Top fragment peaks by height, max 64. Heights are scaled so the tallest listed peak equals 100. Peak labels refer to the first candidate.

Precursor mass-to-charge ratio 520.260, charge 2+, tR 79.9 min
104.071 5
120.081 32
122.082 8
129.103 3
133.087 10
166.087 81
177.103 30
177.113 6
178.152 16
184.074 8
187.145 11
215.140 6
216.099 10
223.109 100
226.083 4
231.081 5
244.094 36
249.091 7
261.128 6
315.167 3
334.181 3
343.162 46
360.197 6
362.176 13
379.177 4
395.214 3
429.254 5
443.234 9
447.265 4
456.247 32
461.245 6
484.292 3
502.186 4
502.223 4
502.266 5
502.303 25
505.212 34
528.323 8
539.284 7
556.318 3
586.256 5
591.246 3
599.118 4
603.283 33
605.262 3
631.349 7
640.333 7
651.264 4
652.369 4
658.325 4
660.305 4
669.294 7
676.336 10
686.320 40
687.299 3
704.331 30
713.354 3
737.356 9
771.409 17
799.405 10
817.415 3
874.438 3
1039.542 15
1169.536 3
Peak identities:
mz,ion
120.081,imm F
166.087,y1
187.145,internal-TI-CO
215.140,internal-TI
216.099,a2
223.109,y2
226.083,b2-H2O
231.081,internal-M[Oxidation]T-H2O
244.094,b2
249.091,internal-M[Oxidation]T
261.128,internal-IM[Oxidation]
315.167,a3
343.162,b3
360.197,internal-VIM[Oxidation]
362.176,internal-IM[Oxidation]T
456.247,b4
461.245,internal-VIM[Oxidation]T
539.284,b5-CH4SO
586.256,b5-NH3
603.283,b5
640.333,b6-CH4SO
676.336,a6
686.320,b6-H2O
687.299,b6-NH3
704.331,b6
799.405,b7-H2O
817.415,b7
874.438,b8
Match: NEVIM[Oxidation]TIGF
Estimated confidence: firm
Mods: oxidation on M5
Explained intensity: 66%
Bonds covered: 7 of 8
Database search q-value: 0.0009
Organism: Homo sapiens
Observed mass: 1038.505 Da
Residues whose order the peaks leave open: N1-E2

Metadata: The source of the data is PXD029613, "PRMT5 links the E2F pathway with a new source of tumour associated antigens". The sample under study is from Homo sapiens. Sample conditions: strain: HCT116; material: colon cancer cells. Undigested sample; no protease applied. The mass spectrometer was Orbitrap Fusion Lumos.